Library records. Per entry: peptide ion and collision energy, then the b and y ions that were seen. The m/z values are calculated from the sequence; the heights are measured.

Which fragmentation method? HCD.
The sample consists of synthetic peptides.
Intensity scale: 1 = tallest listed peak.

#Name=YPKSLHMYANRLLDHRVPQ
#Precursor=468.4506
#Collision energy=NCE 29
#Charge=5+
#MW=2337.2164
[147.076]=0.552 = y1;
[244.129]=1.000 = y2;
[261.123]=0.209 = b2;
[318.682]=0.433 = y5++;
[343.198]=0.134 = y3;
[363.700]=0.448 = b6++;
[429.221]=0.239 = b7++;
[432.738]=0.075 = y7++;
[440.249]=0.090 = y11+++;
[454.564]=0.045 = b11+++;
[476.250]=0.045 = b4;
[492.259]=0.045 = b12+++;
[494.604]=0.239 = y12+++;
[499.299]=0.358 = y4;
[510.752]=0.045 = b8++;
[529.954]=0.060 = b13+++;
[538.284]=0.507 = y13+++;
[568.296]=0.373 = b14+++;
[583.970]=0.492 = y14+++;
[589.334]=0.104 = b5;
[624.352]=0.134 = y10++;
[636.358]=0.791 = y5;
[650.676]=0.791 = y16+++;
[659.871]=0.597 = y11++;
[693.374]=0.940 = y17+++;
[726.393]=0.149 = b6;
[741.402]=0.896 = y12++;
[751.385]=0.090 = y6;
[806.922]=0.552 = y13++;
[875.452]=0.075 = y14++
END

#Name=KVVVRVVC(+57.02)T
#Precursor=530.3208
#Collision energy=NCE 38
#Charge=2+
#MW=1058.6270
[120.066]=0.050 = y1;
[228.171]=0.070 = b2;
[280.096]=0.130 = y2;
[327.239]=0.040 = b3;
[379.165]=0.010 = y3;
[390.776]=0.020 = b7++;
[426.307]=0.020 = b4;
[470.792]=0.010 = b8++;
[582.409]=0.040 = b5;
[634.334]=0.070 = y5;
[681.477]=0.030 = b6;
[733.403]=0.250 = y6;
[780.545]=0.060 = b7;
[832.471]=1.000 = y7;
[931.539]=0.510 = y8
END

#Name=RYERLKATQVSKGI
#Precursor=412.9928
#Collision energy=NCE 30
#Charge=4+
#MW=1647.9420
[132.102]=0.216 = y1;
[189.123]=0.157 = y2;
[240.138]=0.039 = b5+++;
[252.163]=0.039 = y5++;
[303.161]=0.157 = b4++;
[306.515]=0.098 = b7+++;
[316.192]=0.039 = y6++;
[317.218]=0.255 = y3;
[320.172]=0.039 = b2;
[340.198]=0.137 = b8+++;
[359.703]=0.216 = b5++;
[382.884]=0.118 = b9+++;
[402.235]=0.078 = y8++;
[404.250]=1.000 = y4;
[415.907]=0.039 = b10+++;
[423.751]=0.294 = b6++;
[444.918]=0.039 = b11+++;
[449.214]=0.039 = b3;
[459.269]=0.216 = b7++;
[487.616]=0.098 = b12+++;
[498.288]=0.020 = y13+++;
[503.319]=0.451 = y5;
[506.623]=0.216 = b13+++;
[509.793]=0.216 = b8++;
[573.823]=0.627 = b9++;
[623.357]=0.157 = b10++;
[631.377]=0.020 = y6;
[666.873]=0.255 = b11++
END

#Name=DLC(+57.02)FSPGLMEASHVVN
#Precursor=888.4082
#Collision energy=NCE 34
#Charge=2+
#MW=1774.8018
[133.061]=0.120 = y1;
[229.118]=0.440 = b2;
[232.129]=0.070 = y2;
[331.198]=0.010 = y3;
[389.149]=1.000 = b3;
[468.257]=0.210 = y4;
[500.250]=0.020 = y9++;
[536.217]=0.080 = b4;
[555.289]=0.140 = y5;
[577.287]=0.070 = y11++;
[620.803]=0.010 = y12++;
[623.249]=0.060 = b5;
[626.326]=0.100 = y6;
[755.368]=0.110 = y7;
[774.353]=0.030 = y14++;
[886.409]=0.090 = y8;
[890.408]=0.020 = b8;
[999.493]=0.020 = y9;
[1056.514]=0.060 = y10;
[1153.567]=0.410 = y11;
[1240.599]=0.120 = y12;
[1387.667]=0.040 = y13
END

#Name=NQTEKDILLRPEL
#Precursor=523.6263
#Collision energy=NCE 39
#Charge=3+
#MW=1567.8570
[132.102]=0.090 = y1;
[243.109]=0.140 = b2;
[261.145]=0.020 = y2;
[344.156]=0.030 = b3;
[358.197]=0.240 = y3;
[473.199]=0.020 = b4;
[514.298]=0.410 = y4;
[548.840]=0.040 = y9++;
[627.382]=1.000 = y5;
[716.321]=0.150 = b6;
[740.466]=0.550 = y6;
[829.405]=0.040 = b7;
[853.551]=0.160 = y7;
[968.578]=0.160 = y8;
[1096.672]=0.040 = y9
END